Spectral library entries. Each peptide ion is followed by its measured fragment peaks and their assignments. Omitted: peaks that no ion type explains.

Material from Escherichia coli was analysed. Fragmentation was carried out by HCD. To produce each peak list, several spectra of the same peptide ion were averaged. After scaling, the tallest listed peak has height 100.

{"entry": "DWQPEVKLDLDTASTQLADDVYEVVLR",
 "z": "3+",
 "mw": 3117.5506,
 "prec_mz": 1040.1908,
 "peaks": [[227.104, 5, "int(PE)"], [230.115, 7, "int(TQ)"], [274.121, 23, "a2+"], [284.105, 9, "b2-H2O+"], [288.205, 15, "y2+"], [299.138, 3, "int(STQ-H2O)"], [302.115, 33, "b2+"], [315.147, 3, "int(WQ)"], [317.149, 3, "int(STQ)"], [326.173, 7, "int(PEV)"], [387.275, 22, "y3+"], [430.176, 22, "b3+"], [454.274, 4, "int(PEVK)"], [486.344, 13, "y4+"], [615.388, 12, "y5+"], [682.381, 5, "int(PEVKLD)"], [701.377, 3, "y12-H2O++"], [720.859, 5, "b12++"], [747.375, 5, "b13-H2O++"], [755.341, 7, "b6+"], [756.373, 5, "b13++"], [756.885, 3, "b13++ 13C"], [778.452, 31, "y6+"], [841.416, 4, "b15-H2O++"], [877.522, 18, "y7+"], [970.992, 5, "b17++"], [992.548, 24, "y8+"], [996.524, 4, "b8+"], [1107.577, 56, "y9+"], [1111.551, 5, "b9+"], [1160.602, 4, "y10-H2O+"], [1178.615, 100, "y10+"], [1224.637, 5, "b10+"], [1291.701, 51, "y11+"], [1339.666, 8, "b11+"], [1345.213, 7, "y24++"], [1401.746, 4, "y12-H2O+"], [1402.736, 9, "y12-NH3+"], [1419.759, 14, "y12+"], [1440.712, 3, "b12+"], [1520.811, 8, "y13+"], [1598.789, 3, "b14+"], [1607.841, 10, "y14+"], [1681.824, 3, "b15-H2O+"]]}
Match confidence: high, 99%